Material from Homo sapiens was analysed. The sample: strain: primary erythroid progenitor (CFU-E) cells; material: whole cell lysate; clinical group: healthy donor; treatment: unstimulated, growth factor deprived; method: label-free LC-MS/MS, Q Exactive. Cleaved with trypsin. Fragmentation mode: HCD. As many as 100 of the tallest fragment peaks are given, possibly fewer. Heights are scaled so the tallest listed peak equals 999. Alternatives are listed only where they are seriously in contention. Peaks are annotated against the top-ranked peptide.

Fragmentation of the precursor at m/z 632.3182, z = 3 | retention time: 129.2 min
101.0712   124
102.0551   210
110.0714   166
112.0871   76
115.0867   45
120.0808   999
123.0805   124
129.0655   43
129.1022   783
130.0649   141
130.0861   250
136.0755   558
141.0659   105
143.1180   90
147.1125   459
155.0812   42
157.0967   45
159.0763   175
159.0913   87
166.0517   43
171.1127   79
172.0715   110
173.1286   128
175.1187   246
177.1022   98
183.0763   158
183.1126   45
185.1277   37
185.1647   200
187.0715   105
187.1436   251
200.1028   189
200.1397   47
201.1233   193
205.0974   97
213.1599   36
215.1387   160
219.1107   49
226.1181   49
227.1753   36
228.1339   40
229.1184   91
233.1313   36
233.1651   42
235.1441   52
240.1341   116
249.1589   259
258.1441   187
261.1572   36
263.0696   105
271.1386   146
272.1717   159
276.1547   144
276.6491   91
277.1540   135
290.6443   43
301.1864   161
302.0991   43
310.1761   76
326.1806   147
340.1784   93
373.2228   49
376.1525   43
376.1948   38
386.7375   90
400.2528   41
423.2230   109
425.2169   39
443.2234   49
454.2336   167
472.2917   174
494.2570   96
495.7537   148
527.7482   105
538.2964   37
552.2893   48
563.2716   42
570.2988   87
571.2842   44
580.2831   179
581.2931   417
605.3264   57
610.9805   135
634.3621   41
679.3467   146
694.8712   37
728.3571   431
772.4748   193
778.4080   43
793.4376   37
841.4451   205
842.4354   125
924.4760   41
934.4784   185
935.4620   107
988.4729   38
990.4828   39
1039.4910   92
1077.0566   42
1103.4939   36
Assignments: 101.0712: Q immonium; 102.0551: E immonium; 110.0714: H immonium; 120.0808: F immonium; 129.1022: y1-H2O+; 130.0861: y1-NH3+; 147.1125: y1+; 159.0763: a2+; 187.0715: b2+; 258.1441: y2-H2O+; 276.1547: y2+; 290.6443: b5++; 340.1784: b6++; 376.1525: int LDM(+15.99); 423.2230: y3+; 425.2169: b4-H2O+; 443.2234: b4+; 454.2336: b8++; 494.2570: y4+; 527.7482: b9++; 552.2893: a5+; 563.2716: y5-H2O+; 580.2831: b5+; 581.2931: y5+; 610.9805: parent-CH4SO+++; 679.3467: b6+; 728.3571: y6+; 841.4451: y7+; 924.4760: y8-CH4SO+; 988.4729: y8+; 1103.4939: y9+
Putative peptide: ADKQHVLDM(+15.99)LFSAFEK (firm, 99%)
Modified residues: oxidation on M9 | Precursor mass error: +1.7 ppm | Explained intensity: 46% | Bonds covered: 13 of 15 | Source protein: General transcription factor IIF subunit 2 (GTF2F2, P13984) | Organism: Homo sapiens | Measured neutral mass: 1893.933 Da | Order taken from the database: A1-D2, K3-Q4